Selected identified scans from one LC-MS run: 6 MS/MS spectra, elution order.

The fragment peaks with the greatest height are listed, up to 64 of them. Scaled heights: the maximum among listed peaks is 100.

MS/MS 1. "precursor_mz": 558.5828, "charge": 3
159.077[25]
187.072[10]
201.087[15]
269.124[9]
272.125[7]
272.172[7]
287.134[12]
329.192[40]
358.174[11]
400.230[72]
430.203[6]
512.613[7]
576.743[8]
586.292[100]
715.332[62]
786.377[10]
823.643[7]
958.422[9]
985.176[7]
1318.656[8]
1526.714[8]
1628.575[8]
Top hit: ASQAEAGTGDAEGEAGPR
Estimated probability: 99%
Other candidates: none
Ions assigned:
mz,ion
272.172,y2 +PR
329.192,y3 +G
400.230,y4 +A
586.292,y6 +GE
715.332,y7 +E
786.377,y8 +A
958.422,y10 +GD
159.077,b2 +AS
287.134,b3 +Q
358.174,b4 +A
269.124,b3-H2O
187.072,int(DA)
201.087,int(AE)
272.125,int(AEA)

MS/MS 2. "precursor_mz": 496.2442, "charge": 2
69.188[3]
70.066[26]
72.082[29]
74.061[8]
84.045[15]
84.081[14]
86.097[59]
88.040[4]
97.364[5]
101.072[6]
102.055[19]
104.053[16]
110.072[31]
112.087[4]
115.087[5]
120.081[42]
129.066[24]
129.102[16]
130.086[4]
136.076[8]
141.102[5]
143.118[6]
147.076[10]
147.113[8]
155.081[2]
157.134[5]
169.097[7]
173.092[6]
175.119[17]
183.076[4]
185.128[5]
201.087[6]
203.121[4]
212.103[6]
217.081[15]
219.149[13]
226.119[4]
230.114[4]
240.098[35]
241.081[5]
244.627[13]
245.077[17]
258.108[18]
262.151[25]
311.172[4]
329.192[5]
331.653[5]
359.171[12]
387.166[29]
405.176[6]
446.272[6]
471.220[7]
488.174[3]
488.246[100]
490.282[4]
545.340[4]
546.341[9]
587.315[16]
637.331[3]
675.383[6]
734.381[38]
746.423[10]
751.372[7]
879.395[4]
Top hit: EQFVPESR
Estimated probability: 99%
Other candidates: none
Ions assigned:
mz,ion
175.119,y1 +R
262.151,y2 +S
488.246,y4 +PE
244.627,y4++
587.315,y5 +V
734.381,y6 +F
258.108,b2 +EQ
405.176,b3 +F
471.220,y4-NH3
240.098,b2-H2O
241.081,b2-NH3
387.166,b3-H2O
102.055,a1
230.114,a2
217.081,int(ES)
70.066,imm. P
72.082,imm. V
84.045,imm. E-H2O
101.072,imm. Q
112.087,imm. R-NH3
120.081,imm. F

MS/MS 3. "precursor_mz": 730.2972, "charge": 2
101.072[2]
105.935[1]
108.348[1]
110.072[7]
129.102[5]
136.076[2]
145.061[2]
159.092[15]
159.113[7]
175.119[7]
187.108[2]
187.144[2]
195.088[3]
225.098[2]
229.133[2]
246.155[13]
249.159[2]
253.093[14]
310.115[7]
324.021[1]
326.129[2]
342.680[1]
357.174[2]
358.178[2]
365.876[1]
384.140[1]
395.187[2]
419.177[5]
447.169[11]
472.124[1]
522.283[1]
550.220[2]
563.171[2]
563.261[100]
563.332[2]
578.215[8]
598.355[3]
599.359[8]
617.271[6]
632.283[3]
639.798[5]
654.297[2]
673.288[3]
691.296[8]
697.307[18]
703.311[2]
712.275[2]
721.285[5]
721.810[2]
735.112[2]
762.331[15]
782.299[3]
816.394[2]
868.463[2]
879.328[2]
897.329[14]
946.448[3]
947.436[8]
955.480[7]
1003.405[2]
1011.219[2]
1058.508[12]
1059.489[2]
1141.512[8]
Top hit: DHGHM[+15.9949]LACGM[+15.9949]EAR
Estimated probability: 90%
Other candidates: none
Ions assigned:
mz,ion
175.119,y1 +R
246.155,y2 +A
253.093,b2 +DH
310.115,b3 +G
447.169,b4 +H
229.133,y2-NH3
225.098,a2
419.177,a4
721.285,p-H2O++
110.072,imm. H

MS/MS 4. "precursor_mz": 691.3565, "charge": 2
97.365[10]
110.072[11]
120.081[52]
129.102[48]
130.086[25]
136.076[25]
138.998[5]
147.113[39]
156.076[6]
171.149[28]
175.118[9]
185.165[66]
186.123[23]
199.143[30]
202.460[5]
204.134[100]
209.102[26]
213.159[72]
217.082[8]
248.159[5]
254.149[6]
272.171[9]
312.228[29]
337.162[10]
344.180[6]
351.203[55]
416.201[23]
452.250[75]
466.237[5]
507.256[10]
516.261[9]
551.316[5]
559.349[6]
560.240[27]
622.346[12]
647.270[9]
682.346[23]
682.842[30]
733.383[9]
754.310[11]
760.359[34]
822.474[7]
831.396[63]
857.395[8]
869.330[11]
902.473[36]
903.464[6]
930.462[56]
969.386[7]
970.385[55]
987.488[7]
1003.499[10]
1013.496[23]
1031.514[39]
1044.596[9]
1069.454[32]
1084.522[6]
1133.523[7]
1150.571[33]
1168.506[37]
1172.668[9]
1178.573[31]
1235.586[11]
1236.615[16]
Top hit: RSNSDSIAVTFGK
Estimated probability: 99%
Other candidates: none
Ions assigned:
mz,ion
147.113,y1 +K
204.134,y2 +G
351.203,y3 +F
452.250,y4 +T
551.316,y5 +V
622.346,y6 +A
822.474,y8 +SI
560.240,b5
647.270,b6 +S
760.359,b7 +I
831.396,b8 +A
416.201,b8++
930.462,b9 +V
1031.514,b10 +T
516.261,b10++
1178.573,b11 +F
1235.586,b12 +G
129.102,y1-H2O
130.086,y1-NH3
186.123,y2-H2O
1013.496,b10-H2O
507.256,b10-H2O++
902.473,a9
682.346,p-H2O++
682.842,p-NH3++
120.081,imm. F

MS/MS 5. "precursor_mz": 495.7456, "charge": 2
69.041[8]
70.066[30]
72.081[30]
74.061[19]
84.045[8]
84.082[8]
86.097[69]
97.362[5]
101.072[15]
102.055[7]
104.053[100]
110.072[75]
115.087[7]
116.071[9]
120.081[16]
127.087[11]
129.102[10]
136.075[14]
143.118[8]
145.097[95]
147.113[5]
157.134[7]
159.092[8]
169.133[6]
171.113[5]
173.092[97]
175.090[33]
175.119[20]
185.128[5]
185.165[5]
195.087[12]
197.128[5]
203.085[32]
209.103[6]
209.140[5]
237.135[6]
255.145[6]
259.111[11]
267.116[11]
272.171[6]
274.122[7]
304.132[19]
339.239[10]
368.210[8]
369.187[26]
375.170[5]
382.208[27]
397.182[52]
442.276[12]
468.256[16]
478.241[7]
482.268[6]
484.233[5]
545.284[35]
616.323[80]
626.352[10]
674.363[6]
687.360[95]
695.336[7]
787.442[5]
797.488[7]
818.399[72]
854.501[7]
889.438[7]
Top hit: TAMAACGLRP
Estimated probability: 90%
Other candidates: none
Ions assigned:
mz,ion
116.071,y1 +P
272.171,y2 +R
442.276,y4 +GL
545.284,y5 +C
616.323,y6 +A
687.360,y7 +A
818.399,y8 +M
889.438,y9 +A
173.092,b2 +TA
304.132,b3 +M
375.170,b4 +A
255.145,y2-NH3
74.061,a1
145.097,a2
143.118,int(GL-CO)
171.113,int(GL)
175.090,int(AM-CO)
203.085,int(AM)
274.122,int(AMA)
70.066,imm. P
86.097,imm. L/I
104.053,imm. M

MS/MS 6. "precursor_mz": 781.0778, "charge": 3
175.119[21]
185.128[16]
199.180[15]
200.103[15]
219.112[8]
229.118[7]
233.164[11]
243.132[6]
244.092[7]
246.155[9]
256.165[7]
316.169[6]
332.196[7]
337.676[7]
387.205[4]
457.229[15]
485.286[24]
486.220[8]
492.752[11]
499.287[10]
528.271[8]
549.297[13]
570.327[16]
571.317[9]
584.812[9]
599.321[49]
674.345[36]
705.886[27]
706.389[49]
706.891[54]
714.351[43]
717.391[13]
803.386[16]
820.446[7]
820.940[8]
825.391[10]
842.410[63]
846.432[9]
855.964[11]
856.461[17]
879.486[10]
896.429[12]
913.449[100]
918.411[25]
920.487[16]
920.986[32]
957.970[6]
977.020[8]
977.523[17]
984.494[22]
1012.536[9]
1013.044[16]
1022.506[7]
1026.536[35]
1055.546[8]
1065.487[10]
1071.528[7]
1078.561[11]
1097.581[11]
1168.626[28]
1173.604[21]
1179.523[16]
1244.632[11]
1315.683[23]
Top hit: AALDDIKEQIAFIAQDNPAAAR
Estimated probability: 99%
Other candidates: none
Ions assigned:
mz,ion
175.119,y1 +R
246.155,y2 +A
485.286,y5 +PAA
599.321,y6 +N
714.351,y7 +D
842.410,y8 +Q
913.449,y9 +A
457.229,y9++
1026.536,y10 +I
1173.604,y11 +F
1244.632,y12 +A
256.165,b3 +AAL
486.220,b5 +DD
984.494,b9
492.752,b9++
1097.581,b10 +I
549.297,b10++
1168.626,b11 +A
584.812,b11++
1315.683,b12 +F
825.391,y8-NH3
896.429,y9-NH3
977.020,y18-H2O++
977.523,y18-NH3++
705.886,b13-H2O++
706.389,b13-NH3++
185.128,int(AL)
200.103,int(AQ)
219.112,int(AF)
229.118,int(LD)
244.092,int(QD)
332.196,int(IAF)
499.287,int(IKEQ)
706.891,b13-NH3++ 13C

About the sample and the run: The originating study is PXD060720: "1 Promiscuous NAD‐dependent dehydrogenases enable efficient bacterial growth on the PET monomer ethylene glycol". The specimen is from Paracoccus denitrificans SD1. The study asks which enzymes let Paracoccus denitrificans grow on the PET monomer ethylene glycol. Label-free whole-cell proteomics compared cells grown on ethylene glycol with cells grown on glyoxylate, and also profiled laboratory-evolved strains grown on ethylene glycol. Recorded for this sample: material: cells. Cleaved with trypsin. Note that the data were acquired on Orbitrap Exploris 480 with HCD fragmentation.